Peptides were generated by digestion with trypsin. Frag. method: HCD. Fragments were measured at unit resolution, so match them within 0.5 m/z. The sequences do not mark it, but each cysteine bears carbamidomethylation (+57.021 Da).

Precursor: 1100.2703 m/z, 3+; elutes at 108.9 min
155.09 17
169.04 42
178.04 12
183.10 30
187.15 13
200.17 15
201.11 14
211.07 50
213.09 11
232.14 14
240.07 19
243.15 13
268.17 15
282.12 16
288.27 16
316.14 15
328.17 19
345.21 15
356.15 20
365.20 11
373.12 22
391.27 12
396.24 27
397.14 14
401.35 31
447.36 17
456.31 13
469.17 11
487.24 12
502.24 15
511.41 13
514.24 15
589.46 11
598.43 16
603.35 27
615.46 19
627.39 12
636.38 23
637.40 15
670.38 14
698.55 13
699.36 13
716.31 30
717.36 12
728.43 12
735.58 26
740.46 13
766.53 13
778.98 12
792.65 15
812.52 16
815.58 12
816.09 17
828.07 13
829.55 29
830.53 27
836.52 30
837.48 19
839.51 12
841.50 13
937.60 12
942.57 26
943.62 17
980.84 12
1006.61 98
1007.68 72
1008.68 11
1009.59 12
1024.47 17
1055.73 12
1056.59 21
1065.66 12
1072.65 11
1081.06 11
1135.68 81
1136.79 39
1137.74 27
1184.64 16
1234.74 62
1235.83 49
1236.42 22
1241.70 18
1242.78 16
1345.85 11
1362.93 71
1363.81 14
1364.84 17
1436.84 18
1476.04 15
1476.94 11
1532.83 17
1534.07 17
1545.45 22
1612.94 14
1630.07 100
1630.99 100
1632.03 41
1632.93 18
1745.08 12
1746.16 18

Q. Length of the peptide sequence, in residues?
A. It has 30 residues.

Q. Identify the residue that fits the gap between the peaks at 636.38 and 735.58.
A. Difference 99.20, in line with valine (V) (residue mass 99.07).

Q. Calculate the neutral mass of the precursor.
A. 3297.789 Da, found by subtracting 1.00728 from the m/z and multiplying the difference by 3.

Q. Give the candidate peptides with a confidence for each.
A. LPAFGETLLLELEKDPGLQVEGLTVQYLGR (confidence 0.99)

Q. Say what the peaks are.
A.
1630.99  y15 isotope
1630.07  y15
1006.61  y9
1135.68  y10
1007.68  y9 isotope
1362.93  y12
1234.74  y11
211.07  b2
1136.79  y10 isotope
401.35  a4
836.52  y7
829.55  b8
735.58  y6
942.57  b9
636.38  y5
837.48  y7 isotope
615.46  b6
943.62  b9 isotope
1532.83  y14
1184.64  b11
345.21  y3
1612.94  y15-NH3
1363.81  y12 isotope
232.14  y2
815.58  y15^2+
1055.73  b10
1745.08  y16

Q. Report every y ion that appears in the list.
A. y2, y3, y5, y6, y7, y9, y10, y11, y12, y14, y15 and y16.